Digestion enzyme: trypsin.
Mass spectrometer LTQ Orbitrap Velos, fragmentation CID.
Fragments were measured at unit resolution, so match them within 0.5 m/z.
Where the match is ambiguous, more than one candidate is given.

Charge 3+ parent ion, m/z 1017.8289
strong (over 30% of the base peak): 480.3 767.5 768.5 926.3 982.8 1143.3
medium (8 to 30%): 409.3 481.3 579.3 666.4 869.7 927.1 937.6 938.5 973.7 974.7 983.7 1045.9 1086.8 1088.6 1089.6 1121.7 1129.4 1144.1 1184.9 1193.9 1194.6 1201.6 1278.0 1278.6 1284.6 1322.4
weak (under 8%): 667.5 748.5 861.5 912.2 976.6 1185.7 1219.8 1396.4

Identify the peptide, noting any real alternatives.
[iTRAQ8plex]-ADQELLM[Oxidation]YSHDNIIC[Trioxidation]GITSVAFSR
Estimated confidence: 85%

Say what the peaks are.
409.3 → y3
480.3 → y4
481.3 → y4 isotope
579.3 → y5
666.4 → y6
667.5 → y6 isotope
748.5 → b4
767.5 → y7
768.5 → y7 isotope
861.5 → b5
869.7 → b12^2
926.3 → b13^2
937.6 → y9
938.5 → y9 isotope
973.7 → b14-18^2
974.7 → b6
982.8 → b14^2
1086.8 → b16^2
1088.6 → y10
1089.6 → y10 isotope
1121.7 → b7
1143.3 → b17^2
1193.9 → b18^2
1201.6 → y11
1284.6 → b8
1322.4 → b21^2